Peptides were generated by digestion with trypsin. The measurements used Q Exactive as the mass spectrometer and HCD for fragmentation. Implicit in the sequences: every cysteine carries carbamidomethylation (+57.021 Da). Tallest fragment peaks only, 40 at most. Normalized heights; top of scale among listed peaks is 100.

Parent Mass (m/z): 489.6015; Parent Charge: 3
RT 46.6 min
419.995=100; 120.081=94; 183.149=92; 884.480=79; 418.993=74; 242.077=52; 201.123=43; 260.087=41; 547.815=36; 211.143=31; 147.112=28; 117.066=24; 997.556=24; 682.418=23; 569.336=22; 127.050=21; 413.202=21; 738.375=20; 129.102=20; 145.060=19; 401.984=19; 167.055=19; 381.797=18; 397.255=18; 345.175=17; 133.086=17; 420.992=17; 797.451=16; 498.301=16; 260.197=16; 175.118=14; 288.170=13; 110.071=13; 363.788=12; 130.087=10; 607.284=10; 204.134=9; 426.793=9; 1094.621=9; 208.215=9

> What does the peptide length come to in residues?
Residues: 14.

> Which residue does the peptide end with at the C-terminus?
Lysine, written K.

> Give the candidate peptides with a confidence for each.
GSDLPLSDLATHLK
P(correct): 0.99
Close rivals: none close

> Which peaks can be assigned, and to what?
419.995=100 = ?; 120.081=94 = ?; 183.149=92 = int(LP-28); 884.480=79 = y8; 418.993=74 = ?; 242.077=52 = b3-18; 201.123=43 = int(LS); 260.087=41 = b3; 547.815=36 = y10(2+); 211.143=31 = int(LP); 147.112=28 = y1; 117.066=24 = a2; 997.556=24 = y9; 682.418=23 = y6; 569.336=22 = y5; 127.050=21 = b2-18; 413.202=21 = int(SDLP); 738.375=20 = ?; 129.102=20 = y1-18; 145.060=19 = b2; 401.984=19 = ?; 167.055=19 = ?; 381.797=18 = ?; 397.255=18 = y3; 345.175=17 = ?; 133.086=17 = ?; 420.992=17 = ?; 797.451=16 = y7; 498.301=16 = y4; 260.197=16 = y2; 175.118=14 = ?; 288.170=13 = ?; 110.071=13 = H immonium; 363.788=12 = ?; 130.087=10 = y1-17; 607.284=10 = ?; 204.134=9 = ?; 426.793=9 = ?; 1094.621=9 = y10; 208.215=9 = ?

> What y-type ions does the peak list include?
y1, y2, y3, y4, y5, y6, y7, y8, y9 and y10.

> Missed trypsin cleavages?
No missed cleavages.

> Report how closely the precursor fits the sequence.
Error +3.4 ppm vs. calculated m/z 489.5998.